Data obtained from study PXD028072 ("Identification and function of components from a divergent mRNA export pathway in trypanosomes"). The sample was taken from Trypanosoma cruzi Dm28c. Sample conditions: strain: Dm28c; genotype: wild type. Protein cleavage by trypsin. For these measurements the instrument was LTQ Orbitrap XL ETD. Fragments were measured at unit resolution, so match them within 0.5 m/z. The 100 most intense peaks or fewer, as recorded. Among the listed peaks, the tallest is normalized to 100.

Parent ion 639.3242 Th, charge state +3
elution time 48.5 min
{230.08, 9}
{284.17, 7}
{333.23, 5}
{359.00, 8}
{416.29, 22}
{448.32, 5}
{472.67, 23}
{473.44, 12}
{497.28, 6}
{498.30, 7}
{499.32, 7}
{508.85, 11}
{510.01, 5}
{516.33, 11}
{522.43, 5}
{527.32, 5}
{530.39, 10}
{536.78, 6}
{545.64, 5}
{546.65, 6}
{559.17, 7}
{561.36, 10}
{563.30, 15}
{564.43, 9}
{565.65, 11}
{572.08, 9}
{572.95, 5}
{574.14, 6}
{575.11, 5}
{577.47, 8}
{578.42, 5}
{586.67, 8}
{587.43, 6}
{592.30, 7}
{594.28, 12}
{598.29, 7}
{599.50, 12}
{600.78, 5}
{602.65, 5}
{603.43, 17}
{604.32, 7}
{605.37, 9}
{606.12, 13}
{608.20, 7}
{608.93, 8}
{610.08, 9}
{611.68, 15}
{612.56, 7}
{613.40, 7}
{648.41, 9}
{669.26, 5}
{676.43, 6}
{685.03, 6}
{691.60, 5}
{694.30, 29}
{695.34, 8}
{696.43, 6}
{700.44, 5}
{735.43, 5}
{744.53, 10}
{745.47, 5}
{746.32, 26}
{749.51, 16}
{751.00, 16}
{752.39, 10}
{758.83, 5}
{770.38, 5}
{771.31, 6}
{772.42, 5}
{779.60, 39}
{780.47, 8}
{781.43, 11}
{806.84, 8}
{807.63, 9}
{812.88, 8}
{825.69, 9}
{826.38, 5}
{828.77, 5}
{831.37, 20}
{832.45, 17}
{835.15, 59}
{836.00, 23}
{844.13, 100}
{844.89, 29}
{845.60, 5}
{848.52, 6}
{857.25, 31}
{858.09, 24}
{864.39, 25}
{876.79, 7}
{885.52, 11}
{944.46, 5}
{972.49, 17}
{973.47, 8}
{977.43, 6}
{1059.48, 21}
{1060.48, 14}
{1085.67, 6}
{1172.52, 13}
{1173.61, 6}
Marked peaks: 844.13 [y14++] | 835.15 [y14-H2O++] | 779.60 [y13++] | 694.30 [y5] | 416.29 [b4 or y6++] | 1059.48 [y8] | 831.37 [y6] | 972.49 [b9] | 751.00 [y12++] | 563.30 [y4] | 611.68 [b11++] | 1060.48 [y8 M+1] | 1172.52 [y9] | 885.52 [b15++] | 530.39 [y8++] | 230.08 [b2] | 586.67 [y9++] | 695.34 [y5 M+1] | 973.47 [b9 M+1] | 1173.61 [y9 M+1] | 1085.67 [b10] | 944.46 [y7] | 700.44 [y11++]
Best match: TKEGTNIIDLHMTWEK (0.99)
Formula: C84H134N22O27S; Error: -0.1 ppm; Matched intensity: 39%; Observed mass: 1914.951 Da; Residues the ladder does not order: T1-K2, N6-I7, T13-E15